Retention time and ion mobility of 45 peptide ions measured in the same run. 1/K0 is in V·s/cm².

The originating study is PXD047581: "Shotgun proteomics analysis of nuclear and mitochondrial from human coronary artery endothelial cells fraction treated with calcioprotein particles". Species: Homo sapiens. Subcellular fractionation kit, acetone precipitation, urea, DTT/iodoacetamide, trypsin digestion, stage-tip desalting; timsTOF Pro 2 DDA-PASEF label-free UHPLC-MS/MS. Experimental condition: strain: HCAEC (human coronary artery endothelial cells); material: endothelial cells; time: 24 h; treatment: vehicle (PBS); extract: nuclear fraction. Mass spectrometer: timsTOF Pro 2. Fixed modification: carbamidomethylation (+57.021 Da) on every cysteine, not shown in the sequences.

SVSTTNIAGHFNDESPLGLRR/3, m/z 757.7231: 27.6 min, 1/K0 0.969
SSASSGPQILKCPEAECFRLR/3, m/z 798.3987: 28.8 min, 1/K0 1.034
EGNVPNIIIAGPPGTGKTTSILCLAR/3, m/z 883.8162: 44.7 min, 1/K0 0.993
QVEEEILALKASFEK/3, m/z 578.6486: 39.0 min, 1/K0 0.867
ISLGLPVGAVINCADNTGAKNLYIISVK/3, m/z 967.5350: 50.1 min, 1/K0 1.035
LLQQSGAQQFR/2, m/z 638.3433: 15.2 min, 1/K0 0.927
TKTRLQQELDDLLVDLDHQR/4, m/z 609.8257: 44.2 min, 1/K0 0.873
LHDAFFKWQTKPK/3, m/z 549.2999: 17.8 min, 1/K0 0.814
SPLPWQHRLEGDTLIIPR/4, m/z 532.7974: 36.7 min, 1/K0 0.832
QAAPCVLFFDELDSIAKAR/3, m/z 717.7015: 51.0 min, 1/K0 0.990
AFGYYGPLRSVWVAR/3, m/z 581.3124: 39.3 min, 1/K0 0.835
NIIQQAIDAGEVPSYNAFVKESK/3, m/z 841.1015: 43.4 min, 1/K0 0.949
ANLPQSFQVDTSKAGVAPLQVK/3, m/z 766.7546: 34.9 min, 1/K0 0.974
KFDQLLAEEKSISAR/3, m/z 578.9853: 24.5 min, 1/K0 0.866
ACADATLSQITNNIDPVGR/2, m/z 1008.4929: 39.5 min, 1/K0 1.173
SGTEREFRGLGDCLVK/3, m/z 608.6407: 20.9 min, 1/K0 0.837
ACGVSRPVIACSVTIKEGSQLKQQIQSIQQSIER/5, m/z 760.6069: 40.5 min, 1/K0 1.003
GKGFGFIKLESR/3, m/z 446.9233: 22.1 min, 1/K0 0.779
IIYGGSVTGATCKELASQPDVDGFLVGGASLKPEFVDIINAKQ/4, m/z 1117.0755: 49.6 min, 1/K0 1.253
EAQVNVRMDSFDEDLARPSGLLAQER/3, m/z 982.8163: 38.6 min, 1/K0 1.077
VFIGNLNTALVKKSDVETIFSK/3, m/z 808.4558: 41.5 min, 1/K0 1.001
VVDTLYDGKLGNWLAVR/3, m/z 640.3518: 42.3 min, 1/K0 0.931
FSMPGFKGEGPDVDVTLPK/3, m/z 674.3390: 40.9 min, 1/K0 0.861
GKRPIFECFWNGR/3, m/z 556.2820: 27.2 min, 1/K0 0.829
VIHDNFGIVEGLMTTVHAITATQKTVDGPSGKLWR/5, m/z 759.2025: 50.2 min, 1/K0 0.993
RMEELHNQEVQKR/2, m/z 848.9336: 7.7 min, 1/K0 1.091
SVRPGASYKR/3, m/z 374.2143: 7.2 min, 1/K0 0.729
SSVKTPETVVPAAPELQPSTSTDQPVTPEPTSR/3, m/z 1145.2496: 32.7 min, 1/K0 1.101
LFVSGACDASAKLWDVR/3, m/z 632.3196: 36.5 min, 1/K0 0.889
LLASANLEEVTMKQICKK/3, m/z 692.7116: 29.6 min, 1/K0 0.951
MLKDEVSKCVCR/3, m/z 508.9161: 11.7 min, 1/K0 0.821
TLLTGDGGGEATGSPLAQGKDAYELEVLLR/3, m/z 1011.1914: 46.7 min, 1/K0 1.064
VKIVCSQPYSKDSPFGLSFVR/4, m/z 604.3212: 35.6 min, 1/K0 0.870
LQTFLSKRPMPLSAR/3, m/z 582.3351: 23.9 min, 1/K0 0.859
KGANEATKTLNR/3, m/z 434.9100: 7.2 min, 1/K0 0.766
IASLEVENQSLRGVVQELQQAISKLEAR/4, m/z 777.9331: 52.7 min, 1/K0 1.016
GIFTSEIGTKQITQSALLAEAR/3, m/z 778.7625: 40.7 min, 1/K0 1.059
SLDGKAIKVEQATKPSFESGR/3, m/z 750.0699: 17.3 min, 1/K0 0.987
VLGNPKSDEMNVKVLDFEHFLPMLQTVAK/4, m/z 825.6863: 50.1 min, 1/K0 1.007
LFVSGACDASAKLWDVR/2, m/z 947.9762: 36.5 min, 1/K0 1.213
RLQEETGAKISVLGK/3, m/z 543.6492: 16.1 min, 1/K0 0.839
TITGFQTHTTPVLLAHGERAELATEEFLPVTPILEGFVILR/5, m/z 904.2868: 52.3 min, 1/K0 1.141
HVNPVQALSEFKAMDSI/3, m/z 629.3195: 44.2 min, 1/K0 0.918
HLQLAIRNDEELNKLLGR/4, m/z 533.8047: 33.5 min, 1/K0 0.831
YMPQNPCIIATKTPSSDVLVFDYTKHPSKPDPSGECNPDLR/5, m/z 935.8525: 35.6 min, 1/K0 1.081